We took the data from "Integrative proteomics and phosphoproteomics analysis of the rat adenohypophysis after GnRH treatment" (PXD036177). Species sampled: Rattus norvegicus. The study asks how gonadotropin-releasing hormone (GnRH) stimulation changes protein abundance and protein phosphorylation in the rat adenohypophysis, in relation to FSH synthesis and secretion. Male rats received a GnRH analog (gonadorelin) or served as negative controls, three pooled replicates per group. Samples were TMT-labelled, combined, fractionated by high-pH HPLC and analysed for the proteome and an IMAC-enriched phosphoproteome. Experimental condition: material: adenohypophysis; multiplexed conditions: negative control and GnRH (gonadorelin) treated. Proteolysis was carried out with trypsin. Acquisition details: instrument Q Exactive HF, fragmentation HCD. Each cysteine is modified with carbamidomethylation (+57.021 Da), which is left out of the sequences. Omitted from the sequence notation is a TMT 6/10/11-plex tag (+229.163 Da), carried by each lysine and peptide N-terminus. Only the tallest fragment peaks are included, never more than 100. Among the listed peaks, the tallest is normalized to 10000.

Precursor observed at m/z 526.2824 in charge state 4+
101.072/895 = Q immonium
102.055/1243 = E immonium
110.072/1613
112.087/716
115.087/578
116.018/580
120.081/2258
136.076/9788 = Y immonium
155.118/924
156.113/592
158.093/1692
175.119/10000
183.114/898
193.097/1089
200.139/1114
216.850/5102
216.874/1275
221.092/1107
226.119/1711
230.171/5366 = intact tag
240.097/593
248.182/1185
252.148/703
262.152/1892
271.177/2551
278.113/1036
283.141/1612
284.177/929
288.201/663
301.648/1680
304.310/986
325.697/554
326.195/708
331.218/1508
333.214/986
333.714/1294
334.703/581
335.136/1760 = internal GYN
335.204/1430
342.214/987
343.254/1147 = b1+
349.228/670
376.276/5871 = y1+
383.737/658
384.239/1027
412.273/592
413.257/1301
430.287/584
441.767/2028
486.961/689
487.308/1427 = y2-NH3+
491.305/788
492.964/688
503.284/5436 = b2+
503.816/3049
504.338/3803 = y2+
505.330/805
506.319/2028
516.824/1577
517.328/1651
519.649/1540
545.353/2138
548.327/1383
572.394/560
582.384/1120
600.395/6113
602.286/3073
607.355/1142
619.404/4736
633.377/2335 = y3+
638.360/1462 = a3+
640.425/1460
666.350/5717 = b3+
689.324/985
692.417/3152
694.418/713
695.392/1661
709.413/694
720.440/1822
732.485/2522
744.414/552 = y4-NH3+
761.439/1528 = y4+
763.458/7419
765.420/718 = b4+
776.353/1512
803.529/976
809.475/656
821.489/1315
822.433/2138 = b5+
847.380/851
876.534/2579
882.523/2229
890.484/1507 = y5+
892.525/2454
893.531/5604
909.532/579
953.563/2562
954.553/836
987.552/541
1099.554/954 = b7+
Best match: LCYVGYNIEQEQK
Estimated confidence: near certain, 99%
PTMs: only the fixed ones | Precursor mass error: +4.0 ppm | Bonds covered: 11 of 12 | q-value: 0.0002 | Protein match: Actin-related protein 2 (Actr2, Q5M7U6) | Protein's organism: Rattus norvegicus | Observed mass: 2101.100 Da
Probably mixed in: YLLLASSPQDSR (3+, m/z 526.96): y1+ 175.12, y2+ 262.15, b2+ 506.32, b3+ 619.40, y6+ 689.32, b4+ 732.49, y7+ 776.35, b5+ 803.53